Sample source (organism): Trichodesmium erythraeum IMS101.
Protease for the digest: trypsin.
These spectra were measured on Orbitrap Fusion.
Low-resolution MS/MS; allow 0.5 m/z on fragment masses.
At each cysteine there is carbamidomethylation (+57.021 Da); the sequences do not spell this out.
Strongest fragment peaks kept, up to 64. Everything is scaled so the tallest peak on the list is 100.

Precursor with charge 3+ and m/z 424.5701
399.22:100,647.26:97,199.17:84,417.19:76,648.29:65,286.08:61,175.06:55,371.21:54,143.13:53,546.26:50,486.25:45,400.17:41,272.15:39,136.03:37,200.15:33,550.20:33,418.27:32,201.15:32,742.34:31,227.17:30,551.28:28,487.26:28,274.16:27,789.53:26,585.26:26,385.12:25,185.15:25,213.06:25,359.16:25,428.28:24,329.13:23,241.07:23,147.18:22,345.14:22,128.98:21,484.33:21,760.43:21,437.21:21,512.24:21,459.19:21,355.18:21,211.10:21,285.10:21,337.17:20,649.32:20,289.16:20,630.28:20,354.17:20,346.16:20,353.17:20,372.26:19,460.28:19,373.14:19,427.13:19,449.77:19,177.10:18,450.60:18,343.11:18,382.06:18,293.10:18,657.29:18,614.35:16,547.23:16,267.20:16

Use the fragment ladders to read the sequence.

Neutral precursor mass: 1270.688 Da, from m/z 424.5701 at charge 3+.

The y-ion series, read from the C-terminus, with a start of 19.018 (water plus a proton):
y1 175.06: +156.04 = R
y2 289.16: +114.10 = N
y3 417.19: +128.03 = K/Q
y4 546.26: +129.07 = E
y5 647.26: +101.00 = T
y6 760.43: +113.17 = L/I
Delta (MH+ - last y): 511.27 = residues not identified by this step

b ions in order from the N-terminus, measured from a proton (1.007):
b2 227.17: +226.16 = perhaps E + P, or L/I + L/I (order unknown)
b4 399.22: +172.05 = perhaps A + T, or D + G (order unknown)
b5 512.24: +113.02 = L/I

These singly charged ions give only part of the sequence: (226.16 Da)(172.05 Da)LLTE(K/Q)NR. Mass does not tell L from I, so L stands for either.

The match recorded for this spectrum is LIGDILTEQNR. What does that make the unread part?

- LI: calculated 226.168, observed 226.16
- GD: calculated 172.048, observed 172.05
Peptide mass: 1270.688 Da (calculated).

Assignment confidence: 0.99
Annotation:
b4: 399.22
y5: 647.26
a2: 199.17
y3: 417.19
y1: 175.06
y4: 546.26
b2: 227.17
b8²⁺ or y7-H2O²⁺: 428.28
y6: 760.43
y7²⁺: 437.21
b5: 512.24
y2: 289.16
y5-NH3: 630.28
y4+i: 547.23